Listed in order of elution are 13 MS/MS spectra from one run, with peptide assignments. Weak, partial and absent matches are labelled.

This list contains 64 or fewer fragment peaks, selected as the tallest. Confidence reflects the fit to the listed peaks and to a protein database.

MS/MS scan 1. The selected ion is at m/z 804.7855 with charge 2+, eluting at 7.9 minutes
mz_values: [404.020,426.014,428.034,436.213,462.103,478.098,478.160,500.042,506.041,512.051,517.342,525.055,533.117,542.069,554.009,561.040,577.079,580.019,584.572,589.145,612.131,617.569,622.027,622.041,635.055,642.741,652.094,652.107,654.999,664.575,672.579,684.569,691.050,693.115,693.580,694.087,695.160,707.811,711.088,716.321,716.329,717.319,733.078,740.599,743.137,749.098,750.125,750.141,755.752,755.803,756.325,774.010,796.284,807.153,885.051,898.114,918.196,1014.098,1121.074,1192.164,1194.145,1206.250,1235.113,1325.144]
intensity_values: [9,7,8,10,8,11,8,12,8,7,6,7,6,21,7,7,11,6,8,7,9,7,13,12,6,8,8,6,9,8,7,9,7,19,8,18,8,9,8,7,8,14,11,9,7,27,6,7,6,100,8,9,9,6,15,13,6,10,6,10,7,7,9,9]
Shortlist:
* RGS[+79.9663]ASGS[+79.9663]EPAGDSDR: 25%
* RGSAS[+79.9663]GS[+79.9663]EPAGDSDR: 20%
* RGS[+79.9663]AS[+79.9663]GSEPAGDSDR: 10%
* another sequence or form: 45%
These differ only in where the modification sits.
Interpreted peaks (first sequence): 717.32 (y(7)), 755.80 (parent-H3PO4 2+), 796.28 (parent-NH3 2+)

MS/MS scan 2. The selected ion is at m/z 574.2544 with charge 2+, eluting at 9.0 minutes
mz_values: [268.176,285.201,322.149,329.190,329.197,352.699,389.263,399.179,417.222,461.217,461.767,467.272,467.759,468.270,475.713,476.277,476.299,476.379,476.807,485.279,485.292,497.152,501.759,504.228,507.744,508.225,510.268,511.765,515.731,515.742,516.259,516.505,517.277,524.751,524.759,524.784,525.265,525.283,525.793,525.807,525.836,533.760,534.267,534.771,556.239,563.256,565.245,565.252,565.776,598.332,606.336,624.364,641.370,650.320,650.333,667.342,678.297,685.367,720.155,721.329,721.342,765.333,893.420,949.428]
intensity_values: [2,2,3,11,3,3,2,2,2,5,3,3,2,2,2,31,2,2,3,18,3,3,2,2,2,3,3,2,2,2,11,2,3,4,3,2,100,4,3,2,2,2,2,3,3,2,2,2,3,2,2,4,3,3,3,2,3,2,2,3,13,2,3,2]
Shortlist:
* KRS[+79.9663]SLS[+79.9663]PGR: 80%
* KRSS[+79.9663]LS[+79.9663]PGR: 15%
* KRS[+79.9663]S[+79.9663]LSPGR: 5%
These differ only in where the modification sits.
Interpreted peaks (first sequence): 268.18 (b(2)-NH3), 285.20 (b(2)), 329.19 (y(3)), 461.22 (y(8)-H3PO4 2+), 525.27 (parent-H3PO4 2+), 565.25 (parent-H2O 2+), 598.33 (y(6)-H3PO4), 678.30 (y(6)-H2O), 721.34 (b(6)-H3PO4), 765.33 (y(7)-H3PO4)

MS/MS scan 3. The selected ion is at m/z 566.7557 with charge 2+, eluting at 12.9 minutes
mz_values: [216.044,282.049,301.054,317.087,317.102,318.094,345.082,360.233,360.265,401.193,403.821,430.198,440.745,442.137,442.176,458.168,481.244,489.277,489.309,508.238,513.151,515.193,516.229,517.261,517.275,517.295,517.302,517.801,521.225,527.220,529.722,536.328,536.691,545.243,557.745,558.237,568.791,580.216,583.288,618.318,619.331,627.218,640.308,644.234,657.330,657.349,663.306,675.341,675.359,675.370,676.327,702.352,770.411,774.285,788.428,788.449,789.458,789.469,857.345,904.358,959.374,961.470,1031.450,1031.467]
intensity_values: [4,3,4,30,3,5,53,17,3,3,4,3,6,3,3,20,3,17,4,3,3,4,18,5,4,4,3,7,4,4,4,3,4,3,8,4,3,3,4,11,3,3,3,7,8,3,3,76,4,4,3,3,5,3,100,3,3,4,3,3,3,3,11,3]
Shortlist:
* TY[+79.9663]LGEEGKR: 99%
Mass error: +0.6 ppm | Backbone bonds with an ion: 6 of 8
Interpreted peaks: 317.09 (a(2)), 345.08 (b(2)), 360.23 (y(3)), 458.17 (b(3)), 489.28 (y(4)), 515.19 (b(4)), 516.23 (y(8) 2+), 557.75 (parent-H2O 2+), 558.24 (parent-NH3 2+), 618.32 (y(5)), 644.23 (b(5)), 657.33 (y(6)-H2O), 675.34 (y(6)), 770.41 (y(7)-H2O), 788.43 (y(7)), 1031.45 (y(8))

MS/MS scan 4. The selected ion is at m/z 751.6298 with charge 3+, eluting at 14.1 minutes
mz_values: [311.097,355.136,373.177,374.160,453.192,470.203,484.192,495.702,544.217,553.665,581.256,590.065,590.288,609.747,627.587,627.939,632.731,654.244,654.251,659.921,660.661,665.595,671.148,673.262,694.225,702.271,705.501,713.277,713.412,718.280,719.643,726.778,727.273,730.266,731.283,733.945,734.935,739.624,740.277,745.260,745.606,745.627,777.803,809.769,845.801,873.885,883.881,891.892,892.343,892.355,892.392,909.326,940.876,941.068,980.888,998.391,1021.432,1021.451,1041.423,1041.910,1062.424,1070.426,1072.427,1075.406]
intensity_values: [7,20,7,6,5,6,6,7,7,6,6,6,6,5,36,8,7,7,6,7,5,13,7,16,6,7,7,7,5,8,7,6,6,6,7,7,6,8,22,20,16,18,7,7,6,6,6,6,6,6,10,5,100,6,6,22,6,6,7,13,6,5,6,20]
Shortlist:
* NGSNPETTTSGGC[+57.0215]HS[+79.9663]PEDTPK: 70%
* NGSNPETTTSGGC[+57.0215]HSPEDT[+79.9663]PK: 15%
These differ only in where the modification sits.
Interpreted peaks (first sequence): 355.14 (b(4)-H2O), 470.20 (b(5)), 495.70 (y(8) 2+), 632.73 (y(11) 2+), 726.78 (y(13) 2+), 727.27 (y(13) 2+ 13C), 745.63 (parent-H2O 3+), 891.89 (y(17)-H3PO4 2+), 892.34 (y(16) 2+), 892.39 (y(17)-H3PO4 2+ 13C), 940.88 (y(17) 2+), 1041.42 (y(19) 2+)

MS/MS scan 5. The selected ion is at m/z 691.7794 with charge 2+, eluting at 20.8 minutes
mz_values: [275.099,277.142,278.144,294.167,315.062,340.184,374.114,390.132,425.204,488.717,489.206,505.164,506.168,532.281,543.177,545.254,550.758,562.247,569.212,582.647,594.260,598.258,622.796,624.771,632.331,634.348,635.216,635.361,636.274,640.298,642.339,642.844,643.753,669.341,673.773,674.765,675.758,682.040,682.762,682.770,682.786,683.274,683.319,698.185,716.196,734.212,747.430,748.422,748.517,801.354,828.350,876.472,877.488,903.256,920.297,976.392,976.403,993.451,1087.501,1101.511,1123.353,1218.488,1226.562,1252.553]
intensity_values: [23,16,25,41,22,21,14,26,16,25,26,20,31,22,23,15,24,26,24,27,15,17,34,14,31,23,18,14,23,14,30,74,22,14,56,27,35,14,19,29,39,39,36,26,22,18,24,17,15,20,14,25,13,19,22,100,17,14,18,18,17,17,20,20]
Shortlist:
* QYDT[+79.9663]YGEEGLK: 65%
* QYDTY[+79.9663]GEEGLK: 25%
These differ only in where the modification sits.
Interpreted peaks (first sequence): 275.10 (b(2)-NH3), 390.13 (b(3)-NH3), 632.33 (y(6)), 682.77 (parent-H2O 2+), 683.27 (parent-NH3 2+), 734.21 (b(5)-NH3), 976.40 (y(8)), 993.45 (y(9)-H3PO4), 1123.35 (b(9))

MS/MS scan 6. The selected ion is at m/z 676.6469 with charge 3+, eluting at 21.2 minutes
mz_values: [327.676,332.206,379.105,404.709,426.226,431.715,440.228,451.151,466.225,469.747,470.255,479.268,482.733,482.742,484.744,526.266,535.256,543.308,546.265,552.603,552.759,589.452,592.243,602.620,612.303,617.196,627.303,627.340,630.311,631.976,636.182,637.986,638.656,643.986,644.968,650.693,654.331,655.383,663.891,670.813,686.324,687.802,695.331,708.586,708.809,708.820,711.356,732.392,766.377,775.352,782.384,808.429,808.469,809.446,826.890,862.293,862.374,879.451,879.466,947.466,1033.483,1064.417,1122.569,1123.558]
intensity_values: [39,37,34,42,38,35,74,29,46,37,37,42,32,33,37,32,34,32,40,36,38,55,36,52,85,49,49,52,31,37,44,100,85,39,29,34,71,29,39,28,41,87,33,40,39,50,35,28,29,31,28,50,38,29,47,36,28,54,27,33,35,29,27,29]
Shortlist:
* FIHQQPQSSS[+79.9663]PVYGSSAK: 60%
* FIHQQPQSS[+79.9663]SPVYGSSAK: 25%
* FIHQQPQS[+79.9663]SSPVYGSSAK: 5%
These differ only in where the modification sits.
Interpreted peaks (first sequence): 327.68 (b(5) 2+), 404.71 (y(8) 2+), 431.72 (b(7)-NH3 2+), 440.23 (b(7) 2+), 482.74 (y(10)-H3PO4 2+), 526.27 (y(11)-H3PO4 2+), 612.30 (y(6)), 643.99 (parent-H3PO4 3+), 654.33 (b(5)), 687.80 (y(13) 2+), 708.82 (b(12) 2+), 711.36 (y(7)), 808.43 (y(8)), 862.37 (b(15) 2+), 879.45 (b(7))

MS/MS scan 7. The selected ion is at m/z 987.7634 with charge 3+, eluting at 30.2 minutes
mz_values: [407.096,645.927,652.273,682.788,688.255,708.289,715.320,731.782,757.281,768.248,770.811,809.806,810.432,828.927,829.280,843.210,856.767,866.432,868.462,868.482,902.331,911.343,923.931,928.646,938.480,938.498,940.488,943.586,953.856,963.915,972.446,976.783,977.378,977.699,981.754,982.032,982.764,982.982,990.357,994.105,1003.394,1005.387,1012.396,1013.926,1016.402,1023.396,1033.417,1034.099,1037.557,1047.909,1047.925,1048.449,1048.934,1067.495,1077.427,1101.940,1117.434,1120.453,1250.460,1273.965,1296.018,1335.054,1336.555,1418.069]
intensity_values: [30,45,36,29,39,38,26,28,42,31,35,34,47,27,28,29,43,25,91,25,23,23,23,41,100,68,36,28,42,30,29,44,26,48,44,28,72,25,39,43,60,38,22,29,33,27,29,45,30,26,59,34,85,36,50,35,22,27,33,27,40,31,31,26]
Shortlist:
* LTRY[+79.9663]SQGDDDGSSSSGGSSVAGSQSTLFK: 40%
* LTRYS[+79.9663]QGDDDGSSSSGGSSVAGSQSTLFK: 25%
* LTRYSQGDDDGS[+79.9663]SSSGGSSVAGSQSTLFK: 10%
* LT[+79.9663]RYSQGDDDGSSSSGGSSVAGSQSTLFK: 10%
* another sequence or form: 15%
These differ only in where the modification sits.
Interpreted peaks (first sequence): 688.26 (b(12) 2+), 731.78 (b(13) 2+), 809.81 (b(15)-H2O 2+), 810.43 (y(7)), 938.50 (y(9)), 953.86 (b(19)-H2O 2+), 981.75 (parent-H2O 3+), 1003.39 (b(20)-H2O 2+), 1012.40 (b(20) 2+), 1037.56 (y(10)), 1047.91 (b(21) 2+), 1296.02 (y(26) 2+)

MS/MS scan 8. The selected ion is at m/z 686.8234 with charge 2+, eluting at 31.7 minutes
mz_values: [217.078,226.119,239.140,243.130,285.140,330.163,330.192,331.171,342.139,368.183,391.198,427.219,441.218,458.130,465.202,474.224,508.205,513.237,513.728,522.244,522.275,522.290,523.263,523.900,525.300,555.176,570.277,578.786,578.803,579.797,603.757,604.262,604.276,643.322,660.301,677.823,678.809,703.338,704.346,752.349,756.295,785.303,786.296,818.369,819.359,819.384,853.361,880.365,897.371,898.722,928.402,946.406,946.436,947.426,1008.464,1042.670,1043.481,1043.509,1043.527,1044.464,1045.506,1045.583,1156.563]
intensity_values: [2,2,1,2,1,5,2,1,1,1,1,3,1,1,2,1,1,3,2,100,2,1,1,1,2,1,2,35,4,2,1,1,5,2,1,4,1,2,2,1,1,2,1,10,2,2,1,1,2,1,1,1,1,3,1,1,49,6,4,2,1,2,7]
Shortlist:
* SELPQDVY[+79.9663]TIK: 98%
Mass error: -0.0 ppm | Backbone bonds with an ion: 6 of 10
Interpreted peaks: 226.12 (int. PQ), 330.16 (b(3)), 427.22 (b(4)), 458.13 (int. DVY[+79.9663]), 465.20 (y(7)-NH3 2+), 513.24 (y(8)-H2O 2+), 513.73 (y(8)-NH3 2+), 522.24 (y(8) 2+), 570.28 (y(9)-NH3 2+), 578.79 (y(9) 2+), 604.28 (y(4)), 677.82 (parent-H2O 2+), 703.34 (y(5)), 752.35 (b(7)-NH3), 818.37 (y(6)), 946.44 (y(7)), 1043.48 (y(8)), 1156.56 (y(9))

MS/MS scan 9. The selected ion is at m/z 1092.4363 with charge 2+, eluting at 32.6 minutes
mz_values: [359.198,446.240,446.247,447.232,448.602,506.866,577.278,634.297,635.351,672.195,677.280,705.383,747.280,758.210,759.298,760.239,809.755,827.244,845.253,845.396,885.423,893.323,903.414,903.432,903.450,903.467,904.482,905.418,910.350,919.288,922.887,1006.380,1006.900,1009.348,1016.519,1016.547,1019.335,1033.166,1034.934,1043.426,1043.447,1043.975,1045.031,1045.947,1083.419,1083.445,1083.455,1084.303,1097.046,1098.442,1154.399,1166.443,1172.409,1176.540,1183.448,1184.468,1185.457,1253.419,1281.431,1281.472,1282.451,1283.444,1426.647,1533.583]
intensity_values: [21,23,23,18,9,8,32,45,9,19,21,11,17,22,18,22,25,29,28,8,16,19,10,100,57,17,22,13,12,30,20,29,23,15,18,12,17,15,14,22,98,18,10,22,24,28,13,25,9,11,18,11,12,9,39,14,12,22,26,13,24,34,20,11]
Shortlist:
* TASDTDS[+79.9663]SYC[+57.0215]IPTAGMSPSR: 50%
* T[+79.9663]ASDTDSSYC[+57.0215]IPTAGMSPSR: 15%
* TASDT[+79.9663]DSSYC[+57.0215]IPTAGMSPSR: 15%
* TAS[+79.9663]DTDSSYC[+57.0215]IPTAGMSPSR: 10%
These differ only in where the modification sits.
Interpreted peaks (first sequence): 359.20 (y(3)), 446.24 (y(4)), 577.28 (y(5)), 634.30 (y(6)), 747.28 (b(8)-H3PO4), 758.21 (b(7)), 827.24 (b(8)-H2O), 845.25 (b(8)), 885.42 (y(9)-H2O), 903.43 (y(9)), 910.35 (b(9)-H3PO4), 1006.38 (y(18) 2+), 1016.52 (y(10)), 1043.45 (parent-H3PO4 2+), 1083.42 (parent-H2O 2+), 1176.54 (y(11)), 1183.45 (b(11)-H3PO4), 1281.43 (b(11)), 1426.65 (y(13))

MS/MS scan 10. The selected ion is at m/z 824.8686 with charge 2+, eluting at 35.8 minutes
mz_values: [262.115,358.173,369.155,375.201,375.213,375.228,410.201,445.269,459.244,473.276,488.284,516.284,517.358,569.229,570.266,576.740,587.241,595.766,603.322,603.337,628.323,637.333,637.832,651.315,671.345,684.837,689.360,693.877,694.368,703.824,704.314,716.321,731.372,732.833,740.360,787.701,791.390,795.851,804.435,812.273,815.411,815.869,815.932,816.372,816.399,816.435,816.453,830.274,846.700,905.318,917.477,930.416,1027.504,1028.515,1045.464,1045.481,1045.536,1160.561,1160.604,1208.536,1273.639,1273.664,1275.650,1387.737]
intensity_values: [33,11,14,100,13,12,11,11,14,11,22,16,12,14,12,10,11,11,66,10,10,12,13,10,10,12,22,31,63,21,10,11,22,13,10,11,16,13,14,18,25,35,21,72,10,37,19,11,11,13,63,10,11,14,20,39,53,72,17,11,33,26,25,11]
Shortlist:
* QGGPTYY[+79.9663]IDTNALR: 90%
Mass error: -4.1 ppm | Backbone bonds with an ion: 5 of 13 | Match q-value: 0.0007
Interpreted peaks: 473.28 (y(4)), 587.24 (b(6)-NH3), 595.77 (y(9)-H2O 2+), 671.35 (y(6)-H2O), 689.36 (y(6)), 703.82 (y(11) 2+), 815.87 (parent-H2O 2+), 816.37 (parent-NH3 2+), 830.27 (b(7)-NH3), 1045.46 (y(8)), 1208.54 (y(9))
Likely interfering peptide: NFILDQTNVSAAAQR, charge 2, m/z 824.42; its peaks: 375.20 (b(3)), 488.28 (b(4)), 603.32 (y(6)), 731.37 (b(6)), 816.44 (y(8)), 917.48 (y(9)), 1045.54 (b(9)), 1160.56 (y(11))

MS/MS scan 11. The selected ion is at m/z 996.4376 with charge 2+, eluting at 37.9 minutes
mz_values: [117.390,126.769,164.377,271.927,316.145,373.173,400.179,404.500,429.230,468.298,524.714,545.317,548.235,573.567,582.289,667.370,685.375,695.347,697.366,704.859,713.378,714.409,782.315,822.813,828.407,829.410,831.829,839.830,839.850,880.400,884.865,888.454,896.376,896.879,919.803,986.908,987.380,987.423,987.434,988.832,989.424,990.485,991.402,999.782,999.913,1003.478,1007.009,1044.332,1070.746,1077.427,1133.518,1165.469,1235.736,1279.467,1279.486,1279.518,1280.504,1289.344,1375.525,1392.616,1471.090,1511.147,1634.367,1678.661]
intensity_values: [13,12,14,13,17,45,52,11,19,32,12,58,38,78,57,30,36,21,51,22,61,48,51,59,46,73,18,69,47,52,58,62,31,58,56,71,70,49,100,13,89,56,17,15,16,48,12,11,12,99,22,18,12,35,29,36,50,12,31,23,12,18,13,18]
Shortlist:
* SLLDGNIDSSQY[+79.9663]EDSLR: 80%
* SLLDGNIDSSQYEDS[+79.9663]LR: 5%
These differ only in where the modification sits.
Interpreted peaks (first sequence): 400.18 (int. LDGN), 429.23 (b(4)), 582.29 (b(6)-H2O), 713.38 (b(7)), 782.32 (y(13) 2+), 828.41 (b(8)), 839.83 (y(14) 2+), 896.38 (y(15) 2+), 896.88 (y(15) 2+ 13C), 987.42 (parent-H2O 2+), 1077.43 (y(8)), 1279.49 (y(10)), 1375.53 (y(11)-NH3), 1678.66 (y(14))

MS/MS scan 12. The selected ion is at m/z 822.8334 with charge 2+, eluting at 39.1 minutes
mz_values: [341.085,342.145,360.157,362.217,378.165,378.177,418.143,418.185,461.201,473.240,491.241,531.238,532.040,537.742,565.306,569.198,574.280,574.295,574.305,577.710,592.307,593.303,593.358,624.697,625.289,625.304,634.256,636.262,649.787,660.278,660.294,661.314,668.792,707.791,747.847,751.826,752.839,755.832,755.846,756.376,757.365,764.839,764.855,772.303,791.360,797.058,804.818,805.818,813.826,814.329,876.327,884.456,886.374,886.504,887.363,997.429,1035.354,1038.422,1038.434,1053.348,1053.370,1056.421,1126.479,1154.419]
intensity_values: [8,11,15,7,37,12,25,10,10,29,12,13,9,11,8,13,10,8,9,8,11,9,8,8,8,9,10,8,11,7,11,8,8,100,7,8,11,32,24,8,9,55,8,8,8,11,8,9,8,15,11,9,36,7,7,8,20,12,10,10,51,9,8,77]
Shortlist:
* ETFLTS[+79.9663]PEELY[+79.9663]R: 99%
Mass error: +0.1 ppm | Backbone bonds with an ion: 8 of 11 | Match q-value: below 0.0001
Interpreted peaks: 360.16 (b(3)-H2O), 378.17 (b(3)), 418.14 (y(2)), 473.24 (b(4)-H2O), 491.24 (b(4)), 531.24 (y(3)), 569.20 (y(8)-NH3 2+), 574.28 (b(5)-H2O), 577.71 (y(8) 2+), 592.31 (b(5)), 634.26 (y(9) 2+), 660.28 (y(4)), 661.31 (b(6)-H3PO4), 707.79 (y(10) 2+), 772.30 (y(5)-NH3), 813.83 (parent-H2O 2+), 814.33 (parent-NH3 2+), 886.37 (y(6)), 1035.35 (y(7)-H2O), 1053.37 (y(7)), 1056.42 (y(8)-H3PO4), 1154.42 (y(8))

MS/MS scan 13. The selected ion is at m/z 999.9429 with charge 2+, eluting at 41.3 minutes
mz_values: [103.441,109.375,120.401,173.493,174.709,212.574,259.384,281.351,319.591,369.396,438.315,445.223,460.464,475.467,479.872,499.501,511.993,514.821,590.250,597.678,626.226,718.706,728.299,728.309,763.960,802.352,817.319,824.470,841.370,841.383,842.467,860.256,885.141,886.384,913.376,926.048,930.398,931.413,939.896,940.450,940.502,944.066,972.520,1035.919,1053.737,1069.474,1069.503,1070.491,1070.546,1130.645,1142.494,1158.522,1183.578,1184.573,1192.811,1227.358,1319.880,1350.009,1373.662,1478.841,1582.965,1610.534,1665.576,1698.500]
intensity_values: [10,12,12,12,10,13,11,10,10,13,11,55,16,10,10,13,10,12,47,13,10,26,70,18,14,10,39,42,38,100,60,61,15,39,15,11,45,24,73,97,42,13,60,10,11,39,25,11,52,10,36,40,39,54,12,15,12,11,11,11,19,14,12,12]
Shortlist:
* NINMDNDLEVLTSS[+79.9663]PTR: 55%
* NINMDNDLEVLTSSPT[+79.9663]R: 20%
* NINMDNDLEVLTS[+79.9663]SPTR: 10%
* another sequence or form: 15%
These differ only in where the modification sits.
Interpreted peaks (first sequence): 728.30 (y(6)), 817.32 (b(7)), 841.38 (y(7)), 842.47 (y(8)-H3PO4), 886.38 (y(15) 2+), 913.38 (b(8)-NH3), 930.40 (b(8)), 940.45 (y(8)), 1069.50 (y(9)), 1158.52 (b(10))

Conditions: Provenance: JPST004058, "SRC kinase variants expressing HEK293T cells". The sample under study is from Homo sapiens. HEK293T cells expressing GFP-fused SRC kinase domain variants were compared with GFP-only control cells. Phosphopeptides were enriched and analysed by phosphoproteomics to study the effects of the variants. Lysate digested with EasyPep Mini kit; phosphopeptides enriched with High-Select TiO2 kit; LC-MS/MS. The digest was prepared with trypsin.